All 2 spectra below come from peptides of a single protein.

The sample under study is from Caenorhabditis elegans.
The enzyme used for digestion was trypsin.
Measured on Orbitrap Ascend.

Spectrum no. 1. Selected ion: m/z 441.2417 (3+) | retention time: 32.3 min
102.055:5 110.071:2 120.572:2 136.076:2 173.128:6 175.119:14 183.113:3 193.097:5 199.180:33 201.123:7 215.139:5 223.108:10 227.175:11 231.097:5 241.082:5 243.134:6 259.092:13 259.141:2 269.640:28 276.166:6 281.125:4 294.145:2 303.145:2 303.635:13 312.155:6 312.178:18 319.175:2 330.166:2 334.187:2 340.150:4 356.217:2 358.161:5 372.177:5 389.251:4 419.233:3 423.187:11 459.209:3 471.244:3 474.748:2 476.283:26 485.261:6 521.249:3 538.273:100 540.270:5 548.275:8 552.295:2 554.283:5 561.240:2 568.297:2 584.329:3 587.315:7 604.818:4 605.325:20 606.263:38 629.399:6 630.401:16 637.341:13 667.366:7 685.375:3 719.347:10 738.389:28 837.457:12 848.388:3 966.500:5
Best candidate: IIEEVTVPEHR
Confidence in the match: 0.99
Fragment assignments: 102.055 = imm. E | 110.071 = imm. H | 173.128 = internal-VT-CO | 175.119 = y1 | 183.113 = internal-VT-H2O | 199.180 = a2 | 201.123 = internal-VT | 215.139 = internal-IE-CO | 227.175 = b2 | 231.097 = internal-EE-CO | 241.082 = internal-EE-H2O | 243.134 = internal-IE | 259.092 = internal-EE | 269.640 = y4^2 | 312.155 = internal-EVT-H2O | 312.178 = y2 | 319.175 = y5^2 | 330.166 = internal-EVT | 340.150 = internal-EEV-H2O | 356.217 = b3 | 358.161 = internal-EEV | 372.177 = internal-IEE | 419.233 = y7^2 | 459.209 = internal-EEVT | 471.244 = internal-IEEV | 474.748 = y8-H2O^2 | 485.261 = b4 | 521.249 = y4-NH3 | 538.273 = y4 | 548.275 = y9^2 | 584.329 = b5 | 604.818 = y10^2 | 637.341 = y5 | 667.366 = b6-H2O | 685.375 = b6 | 738.389 = y6 | 837.457 = y7 | 966.500 = y8

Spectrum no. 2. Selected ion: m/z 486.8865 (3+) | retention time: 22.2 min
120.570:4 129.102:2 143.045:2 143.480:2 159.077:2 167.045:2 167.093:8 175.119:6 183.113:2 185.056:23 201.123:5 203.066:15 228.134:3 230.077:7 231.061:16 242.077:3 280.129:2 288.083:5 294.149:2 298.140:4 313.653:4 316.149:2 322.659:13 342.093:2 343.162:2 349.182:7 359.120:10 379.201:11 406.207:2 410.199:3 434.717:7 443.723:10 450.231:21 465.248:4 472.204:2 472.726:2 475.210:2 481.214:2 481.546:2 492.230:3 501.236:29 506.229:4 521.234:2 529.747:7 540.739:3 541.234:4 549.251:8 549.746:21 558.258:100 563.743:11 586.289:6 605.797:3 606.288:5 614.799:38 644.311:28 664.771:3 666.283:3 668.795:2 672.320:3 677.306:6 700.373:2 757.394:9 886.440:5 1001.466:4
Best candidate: DDINDEIH[Carbamidomethyl]TSSR
Confidence in the match: 0.90
Fragment assignments: 175.119 = y1 | 203.066 = a2 | 228.134 = internal-IN | 230.077 = internal-ND | 231.061 = b2 | 313.653 = y5-H2O^2 | 316.149 = a3 | 322.659 = y5^2 | 343.162 = internal-DIN | 349.182 = y3 | 359.120 = internal-NDE | 379.201 = y6^2 | 410.199 = y10^3 | 434.717 = y7-H2O^2 | 443.723 = y7^2 | 450.231 = y4 | 472.204 = internal-INDE | 481.214 = p-NH3^3 | 481.546 = p-NH3^3+i | 492.230 = y8-H2O^2 | 501.236 = y8^2 | 549.251 = y9-H2O^2 | 549.746 = y9-NH3^2 | 558.258 = y9^2 | 605.797 = y10-H2O^2 | 606.288 = y10-NH3^2 | 614.799 = y10^2 | 644.311 = y5 | 672.320 = y11^2 | 757.394 = y6 | 886.440 = y7 | 1001.466 = y8

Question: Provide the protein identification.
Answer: Condensin complex subunit capg-1 (capg-1, G5EFJ4).

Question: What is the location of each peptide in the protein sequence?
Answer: DDINDEIHTSSR (98-109), IIEEVTVPEHR (143-153).

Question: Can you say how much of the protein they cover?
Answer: Coverage = 23/1153 residues = 2%.